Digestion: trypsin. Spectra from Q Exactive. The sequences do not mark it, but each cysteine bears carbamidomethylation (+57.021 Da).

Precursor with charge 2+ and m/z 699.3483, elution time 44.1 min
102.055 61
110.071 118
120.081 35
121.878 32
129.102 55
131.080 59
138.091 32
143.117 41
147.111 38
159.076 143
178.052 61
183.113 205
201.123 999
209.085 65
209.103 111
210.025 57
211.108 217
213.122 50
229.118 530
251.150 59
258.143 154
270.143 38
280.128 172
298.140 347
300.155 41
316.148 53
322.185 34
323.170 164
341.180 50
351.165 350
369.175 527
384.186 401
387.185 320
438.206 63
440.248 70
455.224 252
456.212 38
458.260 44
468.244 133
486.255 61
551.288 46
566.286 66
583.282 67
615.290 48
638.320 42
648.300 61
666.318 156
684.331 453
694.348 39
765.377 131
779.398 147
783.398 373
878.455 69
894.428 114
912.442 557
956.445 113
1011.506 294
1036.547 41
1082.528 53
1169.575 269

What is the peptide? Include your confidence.
EVSAVEVTQAHLD (0.99)

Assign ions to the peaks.
102.055 [a1], 110.071 [imm(H)], 131.080 [int(SA-CO)], 159.076 [int(SA)], 201.123 [a2], 209.103 [int(AH)], 211.108 [b2-H2O], 229.118 [b2], 251.150 [int(HL)], 258.143 [int(VSA)], 298.140 [b3-H2O], 300.155 [int(AVE)], 316.148 [b3], 322.185 [int(AHL)], 369.175 [b4-H2O], 384.186 [y3], 387.185 [b4], 438.206 [int(TQAH)], 455.224 [y4], 458.260 [a5], 468.244 [b5-H2O], 486.255 [b5], 583.282 [y5], 615.290 [b6], 666.318 [y6-H2O], 684.331 [y6], 765.377 [y7-H2O], 783.398 [y7], 894.428 [y8-H2O], 912.442 [y8], 1011.506 [y9], 1082.528 [y10], 1169.575 [y11]

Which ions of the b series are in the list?
b2, b3, b4, b5 and b6.